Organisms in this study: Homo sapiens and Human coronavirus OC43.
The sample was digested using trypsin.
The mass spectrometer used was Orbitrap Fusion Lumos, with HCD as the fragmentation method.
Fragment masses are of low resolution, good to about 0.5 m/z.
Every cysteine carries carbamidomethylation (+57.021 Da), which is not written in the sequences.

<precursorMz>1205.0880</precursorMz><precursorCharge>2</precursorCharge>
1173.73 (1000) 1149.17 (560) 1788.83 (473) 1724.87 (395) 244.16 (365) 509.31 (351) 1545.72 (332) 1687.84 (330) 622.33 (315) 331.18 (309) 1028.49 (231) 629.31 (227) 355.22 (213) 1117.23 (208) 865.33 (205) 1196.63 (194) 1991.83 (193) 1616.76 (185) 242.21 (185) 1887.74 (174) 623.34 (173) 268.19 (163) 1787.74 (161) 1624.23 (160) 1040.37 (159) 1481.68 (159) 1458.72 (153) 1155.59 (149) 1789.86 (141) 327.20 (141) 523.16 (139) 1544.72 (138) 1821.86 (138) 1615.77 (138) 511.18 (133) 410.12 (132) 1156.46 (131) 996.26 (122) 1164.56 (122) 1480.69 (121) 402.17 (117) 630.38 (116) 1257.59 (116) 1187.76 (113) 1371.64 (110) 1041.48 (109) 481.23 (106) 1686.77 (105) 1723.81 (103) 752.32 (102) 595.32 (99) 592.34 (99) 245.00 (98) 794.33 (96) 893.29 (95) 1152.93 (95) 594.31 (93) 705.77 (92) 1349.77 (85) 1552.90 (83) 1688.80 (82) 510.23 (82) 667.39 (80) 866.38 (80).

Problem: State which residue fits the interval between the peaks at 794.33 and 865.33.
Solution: The gap amounts to 71.00; the matching residue is alanine (A) at residue mass 71.04.

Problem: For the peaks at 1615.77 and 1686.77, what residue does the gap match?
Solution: They sit 71.00 apart, and that matches alanine (A) (residue mass 71.04).

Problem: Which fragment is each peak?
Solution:
y2 +PK 244.16
y3 +S 331.18
y4 +A 402.17
y7 +GGL 629.31
y10 +M[Oxidation]TY 1040.37
y11 +D 1155.59
y15 1544.72
y16 +A 1615.77
y17 +A 1686.77
y18 +T 1787.74
y21++ +PAV 1028.49
b3 +IPG 268.19
b4 +S 355.22
b6 +PA 523.16
b7 +V 622.33
b9 +TA 794.33
b10 +A 865.33
a4 327.20
a7 594.31
y7 isotope 630.38
b10 isotope 866.38
y10 isotope 1041.48
y11 isotope 1156.46

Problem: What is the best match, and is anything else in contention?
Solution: {"IPGSPAVTAASSNTDM[Oxidation]TYGGLASPK": 0.99}

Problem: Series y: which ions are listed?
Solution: y2, y3, y4, y7, y10, y11, y15, y16, y17, y18 and y21.

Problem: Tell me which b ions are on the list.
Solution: b3, b4, b6, b7, b9 and b10.

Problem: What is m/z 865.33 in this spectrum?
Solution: The ion observed at m/z 865.33 is b10. It represents the first 10 residues (IPGSPAVTAA), charge 1+.